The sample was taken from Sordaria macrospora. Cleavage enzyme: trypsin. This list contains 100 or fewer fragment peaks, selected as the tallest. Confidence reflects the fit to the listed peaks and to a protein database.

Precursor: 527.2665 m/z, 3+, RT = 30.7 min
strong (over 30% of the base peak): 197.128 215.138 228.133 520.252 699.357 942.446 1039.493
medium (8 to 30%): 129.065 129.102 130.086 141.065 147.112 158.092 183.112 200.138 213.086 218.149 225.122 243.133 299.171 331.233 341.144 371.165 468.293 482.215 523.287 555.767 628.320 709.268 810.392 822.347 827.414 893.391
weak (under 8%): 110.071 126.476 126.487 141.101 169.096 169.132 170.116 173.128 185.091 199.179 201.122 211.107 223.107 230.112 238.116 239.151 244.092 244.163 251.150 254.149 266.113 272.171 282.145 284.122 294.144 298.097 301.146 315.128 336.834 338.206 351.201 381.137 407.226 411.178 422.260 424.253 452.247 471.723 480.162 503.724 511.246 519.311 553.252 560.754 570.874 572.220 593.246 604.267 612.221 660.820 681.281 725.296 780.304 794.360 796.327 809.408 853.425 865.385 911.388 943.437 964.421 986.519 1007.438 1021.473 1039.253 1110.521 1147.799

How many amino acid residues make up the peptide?
A total of 14 residues.

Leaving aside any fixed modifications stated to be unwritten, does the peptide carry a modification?
Yes, namely carbamidomethylation on C10.

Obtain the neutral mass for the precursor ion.
1578.778 Da. Working: subtract the proton mass 1.00728 from the m/z, then multiply by 3.

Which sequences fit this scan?
EILNAPDQAC[+57.0215]HLAK
Estimated confidence: 99%

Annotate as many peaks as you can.
ion	m/z
y1	147.11
y2	218.15
y3	331.23
y4	468.29
y5	628.32
y6	699.36
y7	827.41
y8	942.45
y8++	471.72
y9	1039.49
y9++	520.25
y10	1110.52
y10++	555.77
b2	243.13
y1-H2O	129.10
y1-NH3	130.09
y2-H2O	200.14
y2-NH3	201.12
y7-NH3	810.39
y9-H2O++	511.25
y12-NH3++	660.82
b2-H2O	225.12
b3-H2O	338.21
b4-H2O	452.25
b5-H2O	523.29
a2	215.14
internal-AP-CO	141.10
internal-AP	169.10
internal-PD-CO	185.09
internal-PD	213.09
internal-LN	228.13
internal-DQ	244.09
internal-HL	251.15
internal-APD	284.12
internal-C[+57.0215]H	298.10
internal-LNA	299.17
internal-DQA	315.13
internal-PDQ	341.14
internal-C[+57.0215]HL	411.18
internal-AC[+57.0215]HL	482.22
internal-PDQAC[+57.0215]H	709.27
imm H	110.07

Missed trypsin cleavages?
Missed sites: 0.